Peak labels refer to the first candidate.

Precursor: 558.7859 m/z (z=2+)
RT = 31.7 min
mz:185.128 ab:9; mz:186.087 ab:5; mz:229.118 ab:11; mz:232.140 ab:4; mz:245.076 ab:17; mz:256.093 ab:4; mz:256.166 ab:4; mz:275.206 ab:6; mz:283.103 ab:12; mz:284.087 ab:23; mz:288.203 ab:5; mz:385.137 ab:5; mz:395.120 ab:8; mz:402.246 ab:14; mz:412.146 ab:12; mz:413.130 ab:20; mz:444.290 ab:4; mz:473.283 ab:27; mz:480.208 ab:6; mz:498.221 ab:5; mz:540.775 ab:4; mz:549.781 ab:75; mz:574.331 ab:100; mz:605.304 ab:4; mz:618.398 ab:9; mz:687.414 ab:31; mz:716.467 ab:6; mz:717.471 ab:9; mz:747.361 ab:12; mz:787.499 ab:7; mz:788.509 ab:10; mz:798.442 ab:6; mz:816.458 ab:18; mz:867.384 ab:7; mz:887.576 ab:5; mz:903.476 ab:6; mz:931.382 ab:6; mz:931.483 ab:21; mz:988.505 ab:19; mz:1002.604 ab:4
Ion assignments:
288.203,y2 +LR
402.246,y3 +N
473.283,y4 +A
574.331,y5 +T
687.414,y6 +I
816.458,y7 +E
931.483,y8 +D
988.505,y9 +G
186.087,b2 +QG
798.442,y7-H2O
283.103,b3-H2O
284.087,b3-NH3
412.146,b4-H2O
413.130,b4-NH3
549.781,prec-H2O++
245.076,internal-DE
Possible sequences:
  QGDEITANLR (0.99)
Elemental formula: C45H77N15O18
Bond coverage: 8 of 9
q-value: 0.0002
From protein: DNA ligase (ligA, Q8KF74)
Position in protein: 145-154
Protein's organism: Chlorobaculum tepidum
Observed mass: 1115.557 Da
Order taken from the database: L9-R10

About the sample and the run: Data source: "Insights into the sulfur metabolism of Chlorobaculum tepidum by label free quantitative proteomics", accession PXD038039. The sample under study is from Chlorobaculum tepidum TLS. Sample details: material: extracellular sulfur globules; time: 20 hours post incubation. Proteins were cut into peptides with trypsin. Precursor fragmentation: HCD.